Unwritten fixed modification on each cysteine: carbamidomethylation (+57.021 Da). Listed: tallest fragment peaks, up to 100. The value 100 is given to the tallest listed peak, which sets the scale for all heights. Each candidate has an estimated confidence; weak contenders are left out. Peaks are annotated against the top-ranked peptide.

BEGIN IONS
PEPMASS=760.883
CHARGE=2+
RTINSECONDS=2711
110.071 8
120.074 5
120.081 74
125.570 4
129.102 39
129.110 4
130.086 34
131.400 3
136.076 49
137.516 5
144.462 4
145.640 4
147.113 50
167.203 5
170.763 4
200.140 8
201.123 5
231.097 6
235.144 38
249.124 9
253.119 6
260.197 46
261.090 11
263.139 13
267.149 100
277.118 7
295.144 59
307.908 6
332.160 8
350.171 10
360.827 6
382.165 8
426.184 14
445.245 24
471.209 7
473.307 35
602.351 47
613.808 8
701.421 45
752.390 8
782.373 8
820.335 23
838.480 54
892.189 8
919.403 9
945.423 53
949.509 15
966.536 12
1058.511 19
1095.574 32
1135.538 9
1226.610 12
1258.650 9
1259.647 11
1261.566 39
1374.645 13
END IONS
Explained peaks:
y1 147.113
y2 260.197
y4 473.307
y5 602.351
y6 701.421
y7 838.480
y8 966.536
y9 1095.574
y10 1226.610
y10^2 613.808
b2 295.144
b3 426.184
b6 820.335
b7 919.403
b10 1261.566
b11 1374.645
y1-H2O 129.102
y1-NH3 130.086
y8-NH3 949.509
a2 267.149
internal-ME 261.090
imm. H 110.071
imm. F 120.081
What it could be:
* FFMEQHVENVIK [tentative, 50%]
* FFMEQHVENVLK [tentative, 50%]
Neutral mass: 1519.751 Da

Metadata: The biological material was derived from Homo sapiens. Digestion protease: trypsin. The method of fragmentation was HCD.